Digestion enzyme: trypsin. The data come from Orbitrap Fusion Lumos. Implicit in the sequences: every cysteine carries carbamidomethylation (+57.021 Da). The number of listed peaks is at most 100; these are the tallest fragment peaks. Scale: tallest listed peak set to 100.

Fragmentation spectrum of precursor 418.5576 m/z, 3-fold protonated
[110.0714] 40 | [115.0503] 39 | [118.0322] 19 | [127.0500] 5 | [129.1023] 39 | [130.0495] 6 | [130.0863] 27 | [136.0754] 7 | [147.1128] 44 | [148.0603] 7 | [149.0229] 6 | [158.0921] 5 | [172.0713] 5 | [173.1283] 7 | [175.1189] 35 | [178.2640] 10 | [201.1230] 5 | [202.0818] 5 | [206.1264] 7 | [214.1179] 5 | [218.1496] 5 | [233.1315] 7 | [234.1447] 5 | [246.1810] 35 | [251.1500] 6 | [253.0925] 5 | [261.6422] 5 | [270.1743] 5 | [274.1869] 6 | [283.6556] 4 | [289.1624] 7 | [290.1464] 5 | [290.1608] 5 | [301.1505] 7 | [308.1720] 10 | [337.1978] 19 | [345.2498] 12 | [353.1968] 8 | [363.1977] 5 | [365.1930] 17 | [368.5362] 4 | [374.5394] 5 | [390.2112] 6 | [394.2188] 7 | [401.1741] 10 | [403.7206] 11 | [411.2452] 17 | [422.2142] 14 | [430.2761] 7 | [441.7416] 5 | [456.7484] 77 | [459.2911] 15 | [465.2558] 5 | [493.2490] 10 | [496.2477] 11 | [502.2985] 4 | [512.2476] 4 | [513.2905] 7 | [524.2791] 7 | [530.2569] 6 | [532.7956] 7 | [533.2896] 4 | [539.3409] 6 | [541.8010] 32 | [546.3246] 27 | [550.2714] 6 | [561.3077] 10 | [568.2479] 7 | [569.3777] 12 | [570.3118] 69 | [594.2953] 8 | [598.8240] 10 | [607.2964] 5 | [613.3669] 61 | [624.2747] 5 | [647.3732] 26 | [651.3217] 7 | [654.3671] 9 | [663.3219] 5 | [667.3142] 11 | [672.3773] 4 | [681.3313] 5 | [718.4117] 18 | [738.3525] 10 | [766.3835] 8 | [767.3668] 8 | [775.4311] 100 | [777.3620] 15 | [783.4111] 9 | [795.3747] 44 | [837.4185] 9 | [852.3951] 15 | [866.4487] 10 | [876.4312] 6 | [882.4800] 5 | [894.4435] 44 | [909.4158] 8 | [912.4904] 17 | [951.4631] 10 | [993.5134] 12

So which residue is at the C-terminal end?
K (lysine).

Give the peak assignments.
  110.0714 imm H
  115.0503 b2+
  129.1023 y1-H2O+
  130.0863 y1-NH3+
  147.1128 y1+
  172.0713 b3+
  173.1283 y3++
  202.0818 internal SN
  214.1179 internal NV
  246.1810 y2+
  251.1500 internal LH
  301.1505 internal SNV
  308.1720 internal GLH
  345.2498 y3+
  365.1930 internal GGLH
  456.7484 y9++
  459.2911 y4+
  513.2905 y10++
  532.7956 y11-H2O++
  533.2896 y11-NH3++
  541.8010 y11++
  546.3246 y5+
  561.3077 y12-H2O++
  570.3118 y12++
  598.8240 y13++
  607.2964 b8+
  647.3732 y6+
  718.4117 y7+
  775.4311 y8+
  777.3620 b10-H2O+
  795.3747 b10+
  909.4158 b11+
  912.4904 y9+

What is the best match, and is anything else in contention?
GGGGLHGATSNVVK
Conf.: high

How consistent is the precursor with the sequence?
Theory gives m/z 418.5581; the error is then -1.1 ppm.

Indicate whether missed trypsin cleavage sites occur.
Missed cleavages: none.